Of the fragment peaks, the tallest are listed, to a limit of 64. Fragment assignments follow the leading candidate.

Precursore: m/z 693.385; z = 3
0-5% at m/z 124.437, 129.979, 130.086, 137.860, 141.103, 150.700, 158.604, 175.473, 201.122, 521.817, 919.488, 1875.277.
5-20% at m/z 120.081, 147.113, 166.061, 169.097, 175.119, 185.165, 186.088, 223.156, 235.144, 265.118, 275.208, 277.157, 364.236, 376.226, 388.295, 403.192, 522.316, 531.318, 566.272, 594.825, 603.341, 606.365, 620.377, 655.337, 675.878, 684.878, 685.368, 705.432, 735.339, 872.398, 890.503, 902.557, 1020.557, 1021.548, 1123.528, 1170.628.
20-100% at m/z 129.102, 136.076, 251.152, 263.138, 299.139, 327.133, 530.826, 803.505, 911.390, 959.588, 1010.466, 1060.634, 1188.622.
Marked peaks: 147.113 is y1 +K | 275.208 is y2 +K | 620.377 is y5 +PFT | 919.488 is y8 +GNQ | 1020.557 is y9 +T | 1188.622 is y11 +PA | 594.825 is y11++ | 251.152 is b2 +LH | 606.365 is b5 +VIE(+14.02) | 705.432 is b6 +V | 890.503 is b8 +GQ | 129.102 is y1-H2O | 130.086 is y1-NH3 | 603.341 is y5-NH3 | 1170.628 is y11-H2O | 223.156 is a2 | 120.081 is Imm-F
Best hit: LHVIE(+14.02)VGQPATGNQPFTKK 0.40
Neutral mass: 2077.133 Da

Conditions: The digesting enzyme was trypsin. Instrument used: Q Exactive HF.